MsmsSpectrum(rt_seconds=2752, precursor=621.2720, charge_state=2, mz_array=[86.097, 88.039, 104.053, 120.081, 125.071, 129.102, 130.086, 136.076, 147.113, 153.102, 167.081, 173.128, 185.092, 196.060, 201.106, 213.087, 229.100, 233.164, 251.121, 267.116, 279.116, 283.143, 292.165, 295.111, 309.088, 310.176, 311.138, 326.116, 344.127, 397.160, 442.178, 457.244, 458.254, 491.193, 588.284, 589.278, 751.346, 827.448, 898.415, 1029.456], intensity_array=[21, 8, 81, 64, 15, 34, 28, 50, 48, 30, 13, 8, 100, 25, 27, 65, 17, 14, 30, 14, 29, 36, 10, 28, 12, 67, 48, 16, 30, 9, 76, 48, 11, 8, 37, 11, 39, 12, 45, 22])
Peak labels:
88.039 → a1
104.053 → imm M
120.081 → imm F
129.102 → y1-H2O
130.086 → y1-NH3
136.076 → imm Y
147.113 → y1
185.092 → a2
201.106 → internal PM-CO
213.087 → b2
229.100 → internal PM
251.121 → internal MF-CO
267.116 → internal YM-CO
279.116 → internal MF
283.143 → internal FY-CO
292.165 → y2-H2O
295.111 → internal YM
310.176 → y2
311.138 → internal FY
326.116 → b3-H2O
344.127 → b3
442.178 → internal MFY
457.244 → y3
491.193 → b4
588.284 → y4
751.346 → y5
898.415 → y6
1029.456 → y7
Candidate peptides:
1) DPMFYMFYK	99%
Chemical formula: C61H80N10O14S2 | Theoretical neutral mass: 1240.5297 Da | Matched intensity: 86% | Cleavages seen: 7 of 8 | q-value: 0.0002 | Source protein: Larval serum protein 1 alpha chain (Lsp1alpha, P11995) | Protein's organism: Drosophila melanogaster | Observed mass: 1240.529 Da

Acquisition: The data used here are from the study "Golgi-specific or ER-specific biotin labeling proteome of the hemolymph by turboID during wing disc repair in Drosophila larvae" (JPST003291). Source species: Drosophila melanogaster. Recorded for this sample: material: larval hemolymph; genotype: fat body Mgat2-V5-TurboID (Golgi-targeted); treatment: wing disc ablation. Proteins were proteolysed with trypsin. For these measurements the instrument was Q Exactive and fragmentation was done by HCD.